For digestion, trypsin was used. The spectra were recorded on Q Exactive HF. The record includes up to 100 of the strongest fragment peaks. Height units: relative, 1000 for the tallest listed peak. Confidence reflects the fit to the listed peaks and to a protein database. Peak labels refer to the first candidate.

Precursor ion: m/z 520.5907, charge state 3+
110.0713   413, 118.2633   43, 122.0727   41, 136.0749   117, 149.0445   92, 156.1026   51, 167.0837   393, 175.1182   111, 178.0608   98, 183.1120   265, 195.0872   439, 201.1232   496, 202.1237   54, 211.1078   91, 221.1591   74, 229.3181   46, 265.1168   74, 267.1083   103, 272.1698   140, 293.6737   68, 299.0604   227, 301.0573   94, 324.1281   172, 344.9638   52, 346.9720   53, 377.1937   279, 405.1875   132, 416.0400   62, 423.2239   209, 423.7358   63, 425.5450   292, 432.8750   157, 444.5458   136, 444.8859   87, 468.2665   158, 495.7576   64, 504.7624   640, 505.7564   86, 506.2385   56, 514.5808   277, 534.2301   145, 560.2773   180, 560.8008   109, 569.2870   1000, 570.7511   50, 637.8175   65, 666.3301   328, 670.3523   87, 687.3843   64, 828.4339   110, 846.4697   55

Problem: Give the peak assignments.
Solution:
- 175.1182: y1 +R
- 272.1698: y2 +P
- 293.6737: y5++ +TGR
- 687.3843: y6 +T
- 504.7624: y9++ +YGT
- 569.2870: y10++ +E
- 637.8175: y11++ +H
- 425.5450: y11+++
- 666.3301: y12++ +G
- 468.2665: y4-NH3
- 670.3523: y6-NH3
- 828.4339: y8-NH3
- 495.7576: y9-H2O++
- 560.2773: y10-H2O++
- 211.1078: b2-H2O
- 405.1875: b4-H2O
- 534.2301: b5-H2O
- 201.1232: a2
- 514.5808: parent-H2O+++
- 195.0872: GH internal
- 267.1083: HE internal
- 324.1281: GHE internal
- 110.0713: imm H
- 136.0749: imm Y

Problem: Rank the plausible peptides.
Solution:
- EVGHEYGTTTGRPR - secure